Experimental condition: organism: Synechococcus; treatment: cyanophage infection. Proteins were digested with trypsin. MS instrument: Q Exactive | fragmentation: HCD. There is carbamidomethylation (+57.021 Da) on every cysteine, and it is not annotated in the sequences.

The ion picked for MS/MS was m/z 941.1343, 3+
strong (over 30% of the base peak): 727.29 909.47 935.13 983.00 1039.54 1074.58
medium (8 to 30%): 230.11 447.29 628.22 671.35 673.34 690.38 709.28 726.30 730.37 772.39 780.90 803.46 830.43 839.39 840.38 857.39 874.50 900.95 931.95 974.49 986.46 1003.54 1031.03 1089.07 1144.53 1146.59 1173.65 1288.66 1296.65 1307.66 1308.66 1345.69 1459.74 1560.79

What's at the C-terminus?
That is lysine (K).

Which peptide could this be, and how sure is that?
QTGEDNVLFGTVTNGDVAEAIQDATKK
Assignment confidence: very high

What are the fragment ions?
230.11 b2
447.29 y4
628.22 b6-NH3
690.38 y6
726.30 b7-H2O
727.29 b7-NH3
730.37 y14²⁺
772.39 y15-NH3²⁺
780.90 y15²⁺
803.46 y7
830.43 y16²⁺
839.39 b8-H2O
840.38 b8-NH3
857.39 b8
874.50 y8
900.95 y18-NH3²⁺
909.47 y18²⁺
935.13 precursor-H2O³⁺
974.49 y19-NH3²⁺
983.00 y19²⁺
986.46 b9-H2O
1003.54 y9
1031.03 y20-NH3²⁺
1039.54 y20²⁺
1074.58 y10
1089.07 y21²⁺
1144.53 b11-H2O
1173.65 y11
1288.66 y12
1296.65 y25²⁺
1345.69 y13
1459.74 y14
1560.79 y15

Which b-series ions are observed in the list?
b2 and b8.

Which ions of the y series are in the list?
y4, y6, y7, y8, y9, y10, y11, y12, y13, y14, y15, y16, y18, y19, y20, y21 and y25.